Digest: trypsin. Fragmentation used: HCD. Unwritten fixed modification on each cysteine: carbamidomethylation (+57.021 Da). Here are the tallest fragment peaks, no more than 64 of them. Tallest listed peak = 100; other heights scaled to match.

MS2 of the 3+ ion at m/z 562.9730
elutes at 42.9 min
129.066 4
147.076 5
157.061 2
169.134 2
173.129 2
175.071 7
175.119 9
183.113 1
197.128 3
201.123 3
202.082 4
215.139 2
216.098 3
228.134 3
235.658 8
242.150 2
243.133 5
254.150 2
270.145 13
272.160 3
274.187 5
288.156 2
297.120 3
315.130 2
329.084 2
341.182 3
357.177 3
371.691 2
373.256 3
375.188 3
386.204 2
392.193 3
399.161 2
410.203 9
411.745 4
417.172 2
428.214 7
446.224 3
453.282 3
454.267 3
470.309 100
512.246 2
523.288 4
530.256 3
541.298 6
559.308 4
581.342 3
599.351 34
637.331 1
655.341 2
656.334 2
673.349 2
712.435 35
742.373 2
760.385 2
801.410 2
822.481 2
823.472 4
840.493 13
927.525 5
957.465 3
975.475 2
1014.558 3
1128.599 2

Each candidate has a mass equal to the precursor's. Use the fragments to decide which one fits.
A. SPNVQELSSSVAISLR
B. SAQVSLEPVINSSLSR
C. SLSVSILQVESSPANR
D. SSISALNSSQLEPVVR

D fits best. Matches among the b and y ions: 1 for A, 2 for B, 3 for C and 19 for D.

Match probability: 99%
Ions assigned: 175.119 y1; 274.187 y2; 373.256 y3; 470.309 y4; 235.658 y4++; 599.351 y5; 712.435 y6; 840.493 y7; 927.525 y8; 1014.558 y9; 1128.599 y10; 175.071 b2; 288.156 b3; 375.188 b4; 446.224 b5; 559.308 b6; 673.349 b7; 760.385 b8; 975.475 b10; 453.282 y4-NH3; 581.342 y5-H2O; 822.481 y7-H2O; 823.472 y7-NH3; 411.745 y7-H2O++; 157.061 b2-H2O; 270.145 b3-H2O; 357.177 b4-H2O; 428.214 b5-H2O; 541.298 b6-H2O; 655.341 b7-H2O; 742.373 b8-H2O; 957.465 b10-H2O; 147.076 a2; 169.134 int(PV-CO); 173.129 int(SI-CO); 183.113 int(SI-H2O); 197.128 int(PV); 201.123 int(SI); 202.082 int(NS); 215.139 int(LE-CO); 216.098 int(SQ); 228.134 int(LN); 242.150 int(QL); 243.133 int(LE); 254.150 int(ISA-H2O); 272.160 int(ISA); 386.204 int(SALN); 417.172 int(NSSQ)